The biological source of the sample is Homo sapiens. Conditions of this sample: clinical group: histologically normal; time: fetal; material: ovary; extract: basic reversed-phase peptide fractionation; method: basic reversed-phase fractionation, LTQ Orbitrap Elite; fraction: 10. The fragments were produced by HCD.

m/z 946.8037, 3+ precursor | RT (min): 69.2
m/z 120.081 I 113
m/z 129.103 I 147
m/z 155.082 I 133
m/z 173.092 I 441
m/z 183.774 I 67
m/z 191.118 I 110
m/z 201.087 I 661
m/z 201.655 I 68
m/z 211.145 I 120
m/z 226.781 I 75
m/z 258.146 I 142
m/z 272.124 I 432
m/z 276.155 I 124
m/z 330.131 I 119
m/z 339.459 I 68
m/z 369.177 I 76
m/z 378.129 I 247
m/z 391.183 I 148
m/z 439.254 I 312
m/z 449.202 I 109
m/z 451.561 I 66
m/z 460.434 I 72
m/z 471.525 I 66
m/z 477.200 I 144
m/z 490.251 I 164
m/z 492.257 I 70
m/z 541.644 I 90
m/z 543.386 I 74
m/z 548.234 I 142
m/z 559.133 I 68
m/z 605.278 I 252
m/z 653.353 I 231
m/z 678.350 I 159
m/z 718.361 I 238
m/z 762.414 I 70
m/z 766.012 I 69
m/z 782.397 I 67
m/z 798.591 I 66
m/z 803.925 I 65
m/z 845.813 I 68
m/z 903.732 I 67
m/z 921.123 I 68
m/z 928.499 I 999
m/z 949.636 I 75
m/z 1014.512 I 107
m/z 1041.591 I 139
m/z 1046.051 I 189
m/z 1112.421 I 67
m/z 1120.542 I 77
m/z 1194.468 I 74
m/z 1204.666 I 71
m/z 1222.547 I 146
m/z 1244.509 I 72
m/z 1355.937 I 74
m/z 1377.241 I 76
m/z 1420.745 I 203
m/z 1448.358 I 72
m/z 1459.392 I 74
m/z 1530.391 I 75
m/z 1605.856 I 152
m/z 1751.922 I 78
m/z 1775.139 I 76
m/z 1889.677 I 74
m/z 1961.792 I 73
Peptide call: AEAFDDVVGETVGKTDYIPLLDVDEK (prob. 0.99)
Modified residues: none
Molecular formula: C126H196N28O46
Monoisotopic mass: 2837.3859 Da
Matched intensity: 59%
Cleavages seen: 10 of 25
Species: Homo sapiens
Residues whose order the peaks leave open: A1-E2, F4-V7, V8-Y17, P19-L20, E25-K26
Matched peaks: 120.081 is imm F, 129.103 is y1-H2O, 173.092 is a2, 201.087 is b2, 211.145 is int(IP), 258.146 is y2-H2O, 272.124 is b3, 276.155 is y2, 330.131 is int(DDV), 378.129 is int(FDD), 391.183 is y3, 439.254 is int(PLLD), 477.200 is int(FDDV), 490.251 is y4, 605.278 is y5, 653.353 is int(PLLDVD), 718.361 is y6, 928.499 is y8, 1041.591 is y9, 1046.051 is y19++